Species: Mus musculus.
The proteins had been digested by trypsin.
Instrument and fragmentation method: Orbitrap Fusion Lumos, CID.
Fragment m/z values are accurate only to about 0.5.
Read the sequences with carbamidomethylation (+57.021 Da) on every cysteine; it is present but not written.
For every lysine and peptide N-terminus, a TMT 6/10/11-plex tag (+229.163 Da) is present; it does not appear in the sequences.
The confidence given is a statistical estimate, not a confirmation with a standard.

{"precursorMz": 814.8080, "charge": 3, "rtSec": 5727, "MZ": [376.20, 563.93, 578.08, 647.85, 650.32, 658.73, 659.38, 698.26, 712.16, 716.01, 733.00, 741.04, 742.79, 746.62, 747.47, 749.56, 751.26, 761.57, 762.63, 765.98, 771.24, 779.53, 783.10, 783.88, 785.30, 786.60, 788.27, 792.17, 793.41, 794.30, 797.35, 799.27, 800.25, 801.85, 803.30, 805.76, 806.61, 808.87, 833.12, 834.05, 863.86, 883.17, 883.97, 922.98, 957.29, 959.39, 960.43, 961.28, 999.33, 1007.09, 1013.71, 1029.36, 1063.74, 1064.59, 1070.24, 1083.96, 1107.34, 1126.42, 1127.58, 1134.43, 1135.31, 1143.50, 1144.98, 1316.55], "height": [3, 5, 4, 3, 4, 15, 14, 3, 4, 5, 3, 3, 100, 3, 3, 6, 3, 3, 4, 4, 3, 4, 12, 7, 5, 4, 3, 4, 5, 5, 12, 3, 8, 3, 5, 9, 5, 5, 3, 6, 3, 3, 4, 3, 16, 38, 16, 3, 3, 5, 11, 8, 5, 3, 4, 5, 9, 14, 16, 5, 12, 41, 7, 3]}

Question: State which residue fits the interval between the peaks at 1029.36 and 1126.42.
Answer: The spacing of 97.06 matches proline (P), whose residue mass is 97.05.

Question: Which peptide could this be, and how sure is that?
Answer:
1) SITGQGADKPPVGVFIIER (prob. 0.99)

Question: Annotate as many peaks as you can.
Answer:
mz,ion
658.73,b9++
742.79,y11++
805.76,b12++
863.86,y14++
957.29,b15++
959.39,b8
960.43,b8 isotope
1007.09,y17++
1013.71,b16++
1029.36,y9
1126.42,y10
1134.43,b18++
1316.55,b9

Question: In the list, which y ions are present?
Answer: y9, y10, y11, y14 and y17.

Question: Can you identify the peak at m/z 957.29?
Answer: The peak at m/z 957.29 belongs to b15++, i.e. the first 15 residues (SITGQGADKPPVGVF), charge 2+.

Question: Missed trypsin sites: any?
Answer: Missed sites: 0.